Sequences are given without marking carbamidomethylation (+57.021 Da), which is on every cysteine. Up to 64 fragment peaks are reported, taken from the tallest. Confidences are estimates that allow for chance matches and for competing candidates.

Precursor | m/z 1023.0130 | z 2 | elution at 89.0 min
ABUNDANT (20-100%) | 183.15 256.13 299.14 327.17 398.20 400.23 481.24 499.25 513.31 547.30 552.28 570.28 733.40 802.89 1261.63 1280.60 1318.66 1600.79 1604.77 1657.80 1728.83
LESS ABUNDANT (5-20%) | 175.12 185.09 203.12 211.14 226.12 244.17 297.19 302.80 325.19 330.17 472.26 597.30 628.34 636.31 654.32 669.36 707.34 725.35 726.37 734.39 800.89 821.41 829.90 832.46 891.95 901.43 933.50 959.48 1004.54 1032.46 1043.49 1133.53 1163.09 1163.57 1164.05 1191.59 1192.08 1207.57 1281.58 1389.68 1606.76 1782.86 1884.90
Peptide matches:
1. MVPIPAGVFTMGTDDPQIR (90%)
Molecular formula: C90H145N23O27S2; Calculated monoisotopic mass: 2044.0122 Da; Intensity explained: 18%; Bonds covered: 8 of 18; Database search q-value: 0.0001; Protein: Formylglycine-generating enzyme (Sumf1, Q8R0F3); Taxon: Mus musculus; Measured neutral mass: 2044.011 Da; Residues whose order the peaks leave open: M1-I4, P5-V8, G12-D14, P16-I18
Marked peaks: y(1) 175.12, a(2) 203.12, y(4) 513.31, y(5) 628.34, y(6)-18 725.35, y(15)(2+) 802.89, y(8) 901.43, y(9) 1032.46, y(10) 1133.53, y(11) 1280.60, y(15) 1604.77

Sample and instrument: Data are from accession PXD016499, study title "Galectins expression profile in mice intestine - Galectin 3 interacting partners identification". The origin of the sample is Mus musculus. Experimental condition: strain: C57BL/6; material: jejunum enterocytes. Proteins were subjected to digestion with trypsin. The technique used to fragment the peptides was HCD.